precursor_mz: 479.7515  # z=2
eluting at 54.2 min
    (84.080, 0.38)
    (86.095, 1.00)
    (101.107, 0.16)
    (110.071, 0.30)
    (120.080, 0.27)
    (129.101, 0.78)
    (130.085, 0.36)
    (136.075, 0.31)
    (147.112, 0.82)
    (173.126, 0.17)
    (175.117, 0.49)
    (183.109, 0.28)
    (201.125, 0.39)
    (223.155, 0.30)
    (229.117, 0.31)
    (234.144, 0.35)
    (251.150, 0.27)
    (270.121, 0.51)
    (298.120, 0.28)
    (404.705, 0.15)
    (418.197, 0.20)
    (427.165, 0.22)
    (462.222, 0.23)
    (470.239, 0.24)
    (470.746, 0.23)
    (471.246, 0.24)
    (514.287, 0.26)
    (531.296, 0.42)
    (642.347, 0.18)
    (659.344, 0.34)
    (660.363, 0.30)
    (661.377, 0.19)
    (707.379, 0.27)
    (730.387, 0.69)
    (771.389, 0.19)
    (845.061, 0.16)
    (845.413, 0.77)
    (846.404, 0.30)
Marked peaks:
y1 +R	175.117
y3 +NE	418.197
y4 +L	531.296
y5 +Q	659.344
y6 +A	730.387
y7 +D	845.413
b2 +ID	229.117
a2	201.125
precursor-H2O^2	470.746
precursor-NH3^2	471.246
imm(L/I)	86.095
Top candidate: IDAQLNER
P(correct): 99%
Elemental formula: C39H67N13O15; Matched intensity: 38%; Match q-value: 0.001; Observed mass: 957.488 Da; Residues whose order the peaks leave open: N6-E7

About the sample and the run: Recorded for this sample: organism: Saccharomyces cerevisiae. Proteins were subjected to digestion with trypsin. Peptides were fragmented with HCD.